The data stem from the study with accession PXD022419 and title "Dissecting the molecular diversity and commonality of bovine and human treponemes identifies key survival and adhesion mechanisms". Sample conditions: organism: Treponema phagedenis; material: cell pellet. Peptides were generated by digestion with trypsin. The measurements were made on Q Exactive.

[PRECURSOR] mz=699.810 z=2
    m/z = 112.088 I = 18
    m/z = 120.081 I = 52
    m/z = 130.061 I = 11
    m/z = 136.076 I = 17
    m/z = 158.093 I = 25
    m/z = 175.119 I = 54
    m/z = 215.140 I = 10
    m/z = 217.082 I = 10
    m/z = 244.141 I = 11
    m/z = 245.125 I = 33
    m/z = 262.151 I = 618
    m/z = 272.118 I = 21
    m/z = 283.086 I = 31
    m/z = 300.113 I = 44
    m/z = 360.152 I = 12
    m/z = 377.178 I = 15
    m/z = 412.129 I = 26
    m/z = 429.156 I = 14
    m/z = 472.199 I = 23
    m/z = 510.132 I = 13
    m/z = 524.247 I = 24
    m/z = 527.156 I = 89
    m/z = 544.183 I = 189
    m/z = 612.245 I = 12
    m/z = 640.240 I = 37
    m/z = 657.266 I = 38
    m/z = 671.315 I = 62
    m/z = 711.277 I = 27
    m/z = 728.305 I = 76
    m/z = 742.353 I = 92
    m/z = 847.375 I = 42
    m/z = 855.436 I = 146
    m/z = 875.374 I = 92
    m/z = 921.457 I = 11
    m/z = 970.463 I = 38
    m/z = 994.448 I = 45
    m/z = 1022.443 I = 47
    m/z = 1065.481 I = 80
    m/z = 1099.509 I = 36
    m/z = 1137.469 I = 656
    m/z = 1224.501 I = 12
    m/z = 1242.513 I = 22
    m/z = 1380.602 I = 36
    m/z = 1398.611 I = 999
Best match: C(+39.99)REDLAFFDSR [moderate, 75%]
Precursor neutral mass: 1397.605 Da
Interpreted peaks: 112.088 imm R-NH3, 120.081 imm F, 158.093 y1-NH3, 175.119 y1, 244.141 y2-H2O, 245.125 y2-NH3, 262.151 y2, 272.118 a2, 283.086 b2-NH3, 300.113 b2, 360.152 y3-NH3, 377.178 y3, 412.129 b3-NH3, 429.156 b3, 524.247 y4, 527.156 b4-NH3, 544.183 b4, 640.240 b5-NH3, 657.266 b5, 671.315 y5, 711.277 b6-NH3, 728.305 b6, 742.353 y6, 847.375 a7, 855.436 y7, 875.374 b7, 970.463 y8, 994.448 a8, 1022.443 b8, 1099.509 y9, 1137.469 b9, 1224.501 b10, 1398.611 precursor